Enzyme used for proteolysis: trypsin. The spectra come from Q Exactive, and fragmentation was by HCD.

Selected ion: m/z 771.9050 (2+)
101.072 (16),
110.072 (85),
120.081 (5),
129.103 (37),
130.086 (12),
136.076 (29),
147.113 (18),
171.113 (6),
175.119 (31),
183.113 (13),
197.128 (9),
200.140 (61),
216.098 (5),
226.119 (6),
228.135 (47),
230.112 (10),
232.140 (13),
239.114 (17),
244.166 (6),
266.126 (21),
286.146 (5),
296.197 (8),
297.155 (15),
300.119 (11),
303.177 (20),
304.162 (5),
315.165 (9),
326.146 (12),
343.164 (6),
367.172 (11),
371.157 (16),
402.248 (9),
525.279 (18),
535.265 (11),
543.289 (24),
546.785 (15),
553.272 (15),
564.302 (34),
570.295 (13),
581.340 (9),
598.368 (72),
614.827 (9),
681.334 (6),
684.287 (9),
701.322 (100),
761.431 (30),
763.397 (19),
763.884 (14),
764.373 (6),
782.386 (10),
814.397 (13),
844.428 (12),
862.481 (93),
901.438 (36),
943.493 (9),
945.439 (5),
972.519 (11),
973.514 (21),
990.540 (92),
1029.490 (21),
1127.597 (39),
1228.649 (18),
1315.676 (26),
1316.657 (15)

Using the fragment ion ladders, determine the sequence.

For the precursor at m/z 771.9050 in charge state 2+, the neutral mass is 1541.795 Da.

The y-ion series, read from the C-terminus, with a start of 19.018 (water plus a proton):
y1 175.119: +156.101 = R
y2 232.140: +57.021 = G
y3 303.177: +71.037 = A
y4 402.248: +99.071 = V
y6 598.368: +196.120 = tentatively P + V, order unknown
y7 761.431: +163.063 = Y
y8 862.481: +101.050 = T
y9 990.540: +128.059 = Q
y10 1127.597: +137.057 = H
y11 1228.649: +101.052 = T
y12 1315.676: +87.027 = S
The gap from the last y ion to the whole peptide (MH+) is 227.13, which corresponds to tentatively A + R, or L/I + N, or Q + V, order unknown

Stepping through the b ions from the N-terminus, beginning from a proton (1.007):
b2 228.135: +227.128 = tentatively A + R, or L/I + N, or Q + V, order unknown
b3 315.165: +87.030 = S
b5 553.272: +238.107 = tentatively H + T, order unknown
b6 681.334: +128.062 = Q
b7 782.386: +101.052 = T
b8 945.439: +163.053 = Y

Result: <227.128>STHQTY<196.120>VAGR, incomplete where a mass is shown.

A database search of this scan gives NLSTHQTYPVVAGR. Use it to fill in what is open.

Gap 227.128 -> NL (227.127)
Gap 196.120 -> PV (196.121)
Calculated mass 1541.795 Da; observed 1541.795 Da.

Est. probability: 99%
Annotated peaks: 175.119 = y1, 232.140 = y2, 303.177 = y3, 402.248 = y4, 598.368 = y6, 761.431 = y7, 862.481 = y8, 990.540 = y9, 1127.597 = y10, 564.302 = y10 2+, 1228.649 = y11, 614.827 = y11 2+, 1315.676 = y12, 228.135 = b2, 315.165 = b3, 553.272 = b5, 681.334 = b6, 782.386 = b7, 945.439 = b8, 581.340 = y6-NH3, 972.519 = y9-H2O, 973.514 = y9-NH3, 297.155 = b3-H2O, 535.265 = b5-H2O, 764.373 = b7-H2O, 200.140 = a2, 525.279 = a5, 763.397 = prec-NH3 2+, 171.113 = int. VA, 197.128 = int. PV, 230.112 = int. QT, 239.114 = int. TH, 266.126 = int. HQ, 296.197 = int. PVV, 326.146 = int. STH, 367.172 = int. THQ, 101.072 = imm(Q), 110.072 = imm(H), 136.076 = imm(Y)